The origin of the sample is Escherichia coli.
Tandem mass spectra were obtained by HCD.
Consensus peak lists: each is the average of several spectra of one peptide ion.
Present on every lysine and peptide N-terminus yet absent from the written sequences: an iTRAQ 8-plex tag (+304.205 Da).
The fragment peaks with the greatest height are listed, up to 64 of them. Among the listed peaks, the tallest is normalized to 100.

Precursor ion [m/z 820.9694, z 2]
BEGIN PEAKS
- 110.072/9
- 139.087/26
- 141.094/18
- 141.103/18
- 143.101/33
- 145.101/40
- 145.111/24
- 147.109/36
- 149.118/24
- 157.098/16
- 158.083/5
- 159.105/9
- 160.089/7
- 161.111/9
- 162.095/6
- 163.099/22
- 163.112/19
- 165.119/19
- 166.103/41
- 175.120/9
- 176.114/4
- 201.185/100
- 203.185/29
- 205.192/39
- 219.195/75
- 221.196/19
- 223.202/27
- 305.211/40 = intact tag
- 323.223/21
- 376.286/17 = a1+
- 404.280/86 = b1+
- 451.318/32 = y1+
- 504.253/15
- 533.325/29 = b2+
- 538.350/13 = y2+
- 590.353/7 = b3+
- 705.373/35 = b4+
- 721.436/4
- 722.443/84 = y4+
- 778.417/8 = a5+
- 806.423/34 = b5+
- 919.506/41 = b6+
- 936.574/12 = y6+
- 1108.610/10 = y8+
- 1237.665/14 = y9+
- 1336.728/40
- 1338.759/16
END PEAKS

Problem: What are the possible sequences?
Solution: {"VEGDTLPSSK": "99%"}

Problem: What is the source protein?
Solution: Histidine biosynthesis bifunctional protein HisB (hisB, P06987), residues 343 to 352.

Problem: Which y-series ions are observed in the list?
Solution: y1, y2, y4, y6, y8 and y9.

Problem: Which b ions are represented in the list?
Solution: b1, b2, b3, b4, b5 and b6.

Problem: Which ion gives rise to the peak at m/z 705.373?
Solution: m/z 705.373: b4+, the first 4 residues (VEGD), charge 1+.